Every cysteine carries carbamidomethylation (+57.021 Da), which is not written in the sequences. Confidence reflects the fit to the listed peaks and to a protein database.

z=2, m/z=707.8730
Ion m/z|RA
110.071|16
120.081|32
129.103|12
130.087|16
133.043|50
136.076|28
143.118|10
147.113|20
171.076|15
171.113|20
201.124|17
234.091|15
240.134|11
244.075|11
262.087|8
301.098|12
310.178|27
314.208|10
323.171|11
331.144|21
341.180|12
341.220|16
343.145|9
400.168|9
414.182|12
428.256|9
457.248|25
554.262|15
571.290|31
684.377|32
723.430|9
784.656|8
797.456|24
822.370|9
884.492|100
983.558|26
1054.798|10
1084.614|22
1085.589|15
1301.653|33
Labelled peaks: F immonium at 120.081, y1-18 at 129.103, y1-17 at 130.087, C(cam) immonium at 133.043, Y immonium at 136.076, a2 at 143.118, y1 at 147.113, b2 at 171.113, int TV at 201.124, int CT-28 at 234.091, int CT-18 at 244.075, int CT at 262.087, y2 at 310.178, int SLL at 314.208, b3 at 331.144, int LLN at 341.220, b4-18 at 414.182, y3 at 457.248, y4-17 at 554.262, y4 at 571.290, y5 at 684.377, y6 at 797.456, y7 at 884.492, y8 at 983.558, y9 at 1084.614, y11 at 1301.653
Candidate peptides:
#1 IGCTVSLLNFYK, confident
Molecular formula: C65H103N15O18S; Precursor error: -0.8 ppm; Matched intensity: 80%; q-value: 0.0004; Source protein: Dedicator of cytokinesis protein 4 (DOCK4, Q8N1I0); Residues: 1179-1190; Organism: Homo sapiens; Observed mass: 1413.731 Da; Stretches of unproven order: none

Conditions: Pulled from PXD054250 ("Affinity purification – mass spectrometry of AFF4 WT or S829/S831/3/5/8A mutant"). The sample analysed here came from Homo sapiens. Experimental condition: strain: HEK293T; material: cells; treatment: insulin; dose: 100 nM; time: 30 min; extract: anti-FLAG immunoprecipitation. The digesting enzyme was trypsin. Recorded on Orbitrap Fusion Lumos. Fragments with a clear isotope pattern were recalculated as singly charged ions.